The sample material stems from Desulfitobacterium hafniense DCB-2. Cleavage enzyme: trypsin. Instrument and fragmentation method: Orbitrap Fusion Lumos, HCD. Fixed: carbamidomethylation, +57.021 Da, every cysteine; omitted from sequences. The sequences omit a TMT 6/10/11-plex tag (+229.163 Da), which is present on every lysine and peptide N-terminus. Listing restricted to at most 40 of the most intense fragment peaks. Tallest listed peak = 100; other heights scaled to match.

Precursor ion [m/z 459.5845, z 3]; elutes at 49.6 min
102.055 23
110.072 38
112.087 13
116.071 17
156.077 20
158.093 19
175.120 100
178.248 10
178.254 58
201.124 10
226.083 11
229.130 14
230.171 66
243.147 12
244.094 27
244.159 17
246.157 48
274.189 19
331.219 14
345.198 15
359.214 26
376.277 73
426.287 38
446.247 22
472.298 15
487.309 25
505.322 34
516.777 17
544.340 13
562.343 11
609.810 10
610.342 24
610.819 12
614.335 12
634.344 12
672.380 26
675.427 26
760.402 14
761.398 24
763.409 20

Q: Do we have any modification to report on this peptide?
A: Yes, the peptide bears deamidation on N1.

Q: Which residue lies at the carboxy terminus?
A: Arginine (R)

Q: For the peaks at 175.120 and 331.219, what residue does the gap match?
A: The separation is 156.099, consistent with arginine (R) at residue mass 156.101.

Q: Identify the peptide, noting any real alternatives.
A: N[Deamidated]TVSEEVGRR
How sure: 0.99

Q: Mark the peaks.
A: [(175.120, "y1"), (331.219, "y2"), (487.309, "y4"), (244.159, "y4^2+"), (516.777, "y9^2+"), (345.198, "b1"), (446.247, "b2"), (761.398, "b5"), (158.093, "y1-NH3"), (614.335, "b4-H2O"), (102.055, "imm. E"), (112.087, "imm. R-NH3"), (230.171, "tag ion")]

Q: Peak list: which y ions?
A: y1, y2, y4 and y9.

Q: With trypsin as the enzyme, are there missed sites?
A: No cut occurred after R9, so the count is 1.

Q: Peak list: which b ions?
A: b1, b2 and b5.

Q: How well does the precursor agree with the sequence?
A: m/z calculated: 459.5826. Resulting error: +4.2 ppm.